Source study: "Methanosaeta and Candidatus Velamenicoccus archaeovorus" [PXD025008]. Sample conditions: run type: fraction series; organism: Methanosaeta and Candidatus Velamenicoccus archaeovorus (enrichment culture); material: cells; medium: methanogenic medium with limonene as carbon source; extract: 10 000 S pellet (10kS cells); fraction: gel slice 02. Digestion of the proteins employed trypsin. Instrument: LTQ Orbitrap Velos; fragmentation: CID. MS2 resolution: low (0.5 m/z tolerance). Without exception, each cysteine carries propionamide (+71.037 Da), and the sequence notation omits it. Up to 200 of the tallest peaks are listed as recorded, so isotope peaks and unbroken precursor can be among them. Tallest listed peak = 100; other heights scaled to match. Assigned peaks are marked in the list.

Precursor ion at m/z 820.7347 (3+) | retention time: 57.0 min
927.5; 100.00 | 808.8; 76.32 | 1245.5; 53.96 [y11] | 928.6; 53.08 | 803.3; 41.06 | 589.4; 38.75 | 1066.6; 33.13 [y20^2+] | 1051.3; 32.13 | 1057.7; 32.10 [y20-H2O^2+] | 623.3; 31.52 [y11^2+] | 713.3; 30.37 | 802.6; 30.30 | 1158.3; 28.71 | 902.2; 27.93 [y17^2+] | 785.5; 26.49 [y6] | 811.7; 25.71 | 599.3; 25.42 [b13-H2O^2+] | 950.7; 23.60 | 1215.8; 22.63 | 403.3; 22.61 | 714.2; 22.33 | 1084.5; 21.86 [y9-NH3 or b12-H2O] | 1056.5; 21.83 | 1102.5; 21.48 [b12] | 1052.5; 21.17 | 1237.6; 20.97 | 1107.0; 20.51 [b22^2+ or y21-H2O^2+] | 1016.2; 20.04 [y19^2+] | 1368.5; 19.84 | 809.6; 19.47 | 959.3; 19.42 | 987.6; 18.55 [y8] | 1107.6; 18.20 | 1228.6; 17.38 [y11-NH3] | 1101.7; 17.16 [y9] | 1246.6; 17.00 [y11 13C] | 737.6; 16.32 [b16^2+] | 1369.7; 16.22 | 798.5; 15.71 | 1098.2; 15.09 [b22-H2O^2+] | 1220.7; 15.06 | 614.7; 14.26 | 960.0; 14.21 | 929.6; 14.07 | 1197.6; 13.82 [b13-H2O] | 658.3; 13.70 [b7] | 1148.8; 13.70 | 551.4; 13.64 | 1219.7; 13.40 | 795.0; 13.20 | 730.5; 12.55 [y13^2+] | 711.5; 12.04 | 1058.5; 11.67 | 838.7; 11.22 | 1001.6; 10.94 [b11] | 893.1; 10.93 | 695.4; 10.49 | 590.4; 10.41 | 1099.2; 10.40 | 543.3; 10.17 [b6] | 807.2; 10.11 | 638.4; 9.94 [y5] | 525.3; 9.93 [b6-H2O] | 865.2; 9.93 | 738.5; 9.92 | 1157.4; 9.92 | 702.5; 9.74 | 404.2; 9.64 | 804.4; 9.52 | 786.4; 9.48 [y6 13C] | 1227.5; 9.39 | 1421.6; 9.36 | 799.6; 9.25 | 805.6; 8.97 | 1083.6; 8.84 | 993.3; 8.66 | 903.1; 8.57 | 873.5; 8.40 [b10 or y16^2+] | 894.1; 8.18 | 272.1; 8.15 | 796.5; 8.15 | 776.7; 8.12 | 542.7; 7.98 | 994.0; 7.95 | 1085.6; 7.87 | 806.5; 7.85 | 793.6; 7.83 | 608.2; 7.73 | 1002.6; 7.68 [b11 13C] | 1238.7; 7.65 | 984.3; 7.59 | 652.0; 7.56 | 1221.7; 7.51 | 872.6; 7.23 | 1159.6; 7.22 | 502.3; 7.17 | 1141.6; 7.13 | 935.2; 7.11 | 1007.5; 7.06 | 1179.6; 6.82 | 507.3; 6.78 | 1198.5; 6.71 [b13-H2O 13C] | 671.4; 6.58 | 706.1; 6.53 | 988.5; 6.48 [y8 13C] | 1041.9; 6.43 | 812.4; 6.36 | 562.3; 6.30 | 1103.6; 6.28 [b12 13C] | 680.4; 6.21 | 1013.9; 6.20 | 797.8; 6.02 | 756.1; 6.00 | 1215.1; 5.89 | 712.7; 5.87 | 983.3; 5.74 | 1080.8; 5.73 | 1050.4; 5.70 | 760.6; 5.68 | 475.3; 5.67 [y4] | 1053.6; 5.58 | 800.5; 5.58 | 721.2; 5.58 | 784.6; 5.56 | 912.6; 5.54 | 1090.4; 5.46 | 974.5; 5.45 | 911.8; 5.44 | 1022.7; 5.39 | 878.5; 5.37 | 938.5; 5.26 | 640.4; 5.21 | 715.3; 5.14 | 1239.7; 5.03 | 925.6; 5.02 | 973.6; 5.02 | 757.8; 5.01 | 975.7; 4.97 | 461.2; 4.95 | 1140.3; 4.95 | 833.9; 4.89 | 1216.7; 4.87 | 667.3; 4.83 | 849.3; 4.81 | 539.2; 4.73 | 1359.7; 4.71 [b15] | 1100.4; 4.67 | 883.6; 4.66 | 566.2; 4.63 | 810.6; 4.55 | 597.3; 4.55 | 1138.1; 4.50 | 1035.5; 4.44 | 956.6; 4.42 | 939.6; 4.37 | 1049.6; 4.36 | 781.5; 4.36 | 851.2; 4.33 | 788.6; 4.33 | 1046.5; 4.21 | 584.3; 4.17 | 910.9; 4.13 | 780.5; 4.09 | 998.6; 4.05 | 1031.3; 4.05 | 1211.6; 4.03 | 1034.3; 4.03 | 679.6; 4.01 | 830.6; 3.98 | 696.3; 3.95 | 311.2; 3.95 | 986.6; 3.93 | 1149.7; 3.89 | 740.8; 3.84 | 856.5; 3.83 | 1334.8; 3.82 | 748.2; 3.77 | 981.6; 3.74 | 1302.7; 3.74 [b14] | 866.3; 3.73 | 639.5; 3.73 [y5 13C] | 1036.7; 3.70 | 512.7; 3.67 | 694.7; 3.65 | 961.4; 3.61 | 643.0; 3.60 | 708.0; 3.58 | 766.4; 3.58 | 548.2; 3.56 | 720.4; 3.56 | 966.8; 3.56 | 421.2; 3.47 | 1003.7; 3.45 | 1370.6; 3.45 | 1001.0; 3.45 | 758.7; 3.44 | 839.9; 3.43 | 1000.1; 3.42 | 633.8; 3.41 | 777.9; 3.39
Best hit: AGTVTLDGTGQTISGNN[Deamidated]SFYNLTK 85% / AGTVTLDGTGQTISGN[Deamidated]NSFYNLTK 15%
The site of the modification is ambiguous.
PTMs: deamidation on N17; Calculated monoisotopic mass: 2459.1816 Da; Precursor error: +0.3 ppm; Bonds covered: 13 of 23; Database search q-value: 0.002; Order taken from the database: A1-V4, G8-Q11, N17-S18, N21-K24